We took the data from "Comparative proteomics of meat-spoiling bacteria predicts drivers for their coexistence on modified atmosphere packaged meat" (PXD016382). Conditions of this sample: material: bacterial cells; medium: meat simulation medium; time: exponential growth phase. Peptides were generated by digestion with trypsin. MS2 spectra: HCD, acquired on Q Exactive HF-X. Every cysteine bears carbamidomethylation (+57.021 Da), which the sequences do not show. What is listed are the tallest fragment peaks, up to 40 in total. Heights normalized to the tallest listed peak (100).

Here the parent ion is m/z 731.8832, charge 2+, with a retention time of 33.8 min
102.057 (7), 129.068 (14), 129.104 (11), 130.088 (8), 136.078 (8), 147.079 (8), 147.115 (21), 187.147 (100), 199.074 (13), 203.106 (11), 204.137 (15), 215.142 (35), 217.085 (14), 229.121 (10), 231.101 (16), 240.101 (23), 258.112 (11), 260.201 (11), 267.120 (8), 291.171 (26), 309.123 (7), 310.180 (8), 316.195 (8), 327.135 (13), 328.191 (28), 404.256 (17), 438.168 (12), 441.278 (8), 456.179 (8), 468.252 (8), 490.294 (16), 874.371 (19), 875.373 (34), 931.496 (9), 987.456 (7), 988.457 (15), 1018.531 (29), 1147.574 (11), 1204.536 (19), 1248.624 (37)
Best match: TITESNNNVTEIK
Probability: 99%
Explained intensity: 52% | Precursor neutral mass: 1461.752 Da
Interpreted peaks: immonium E (102.057); y1-H2O (129.104); y1-NH3 (130.088); y1 (147.115); a2 (187.147); int ES-H2O (199.074); int TE-CO (203.106); b2 (215.142); int ES (217.085); int TE (231.101); y2 (260.201); b3 (316.195); y4 (490.294); y8 (931.496); y9 (1018.531); y10 (1147.574); y11 (1248.624)